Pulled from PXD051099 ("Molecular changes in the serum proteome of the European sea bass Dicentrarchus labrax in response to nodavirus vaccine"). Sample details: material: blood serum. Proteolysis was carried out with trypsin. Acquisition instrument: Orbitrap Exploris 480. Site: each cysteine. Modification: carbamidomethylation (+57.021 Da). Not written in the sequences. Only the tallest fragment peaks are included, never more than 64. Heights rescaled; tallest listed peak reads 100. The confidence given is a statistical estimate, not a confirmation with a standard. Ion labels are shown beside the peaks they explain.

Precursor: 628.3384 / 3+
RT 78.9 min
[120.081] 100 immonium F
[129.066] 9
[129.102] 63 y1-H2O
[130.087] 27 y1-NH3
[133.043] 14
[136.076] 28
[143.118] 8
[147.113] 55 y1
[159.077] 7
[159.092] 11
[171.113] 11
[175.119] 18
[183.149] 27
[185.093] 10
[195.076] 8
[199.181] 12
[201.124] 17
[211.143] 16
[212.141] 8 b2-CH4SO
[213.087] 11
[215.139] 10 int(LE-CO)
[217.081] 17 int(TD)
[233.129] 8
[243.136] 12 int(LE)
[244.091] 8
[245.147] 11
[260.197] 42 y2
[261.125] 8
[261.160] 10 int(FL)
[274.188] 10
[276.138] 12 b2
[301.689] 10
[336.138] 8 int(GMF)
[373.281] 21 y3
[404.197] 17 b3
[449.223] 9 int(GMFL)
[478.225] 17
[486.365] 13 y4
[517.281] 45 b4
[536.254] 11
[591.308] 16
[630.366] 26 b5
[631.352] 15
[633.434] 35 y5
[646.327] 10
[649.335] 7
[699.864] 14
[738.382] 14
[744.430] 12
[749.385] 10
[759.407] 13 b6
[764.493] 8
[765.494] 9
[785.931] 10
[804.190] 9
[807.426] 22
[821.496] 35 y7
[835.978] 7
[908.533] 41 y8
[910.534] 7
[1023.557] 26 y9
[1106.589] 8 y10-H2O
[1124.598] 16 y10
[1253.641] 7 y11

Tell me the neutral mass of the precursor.
The value is 1881.993 Da, the product of (m/z − 1.00728) and 3.

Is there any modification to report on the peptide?
Yes, the peptide has oxidation on M1.

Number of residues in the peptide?
16 residues long.

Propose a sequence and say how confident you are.
M[Oxidation]KQLLETDSGMFLILK (0.99)

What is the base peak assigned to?
m/z 120.081 is immonium F: the immonium ion of phenylalanine.

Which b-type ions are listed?
b2, b3, b4, b5 and b6.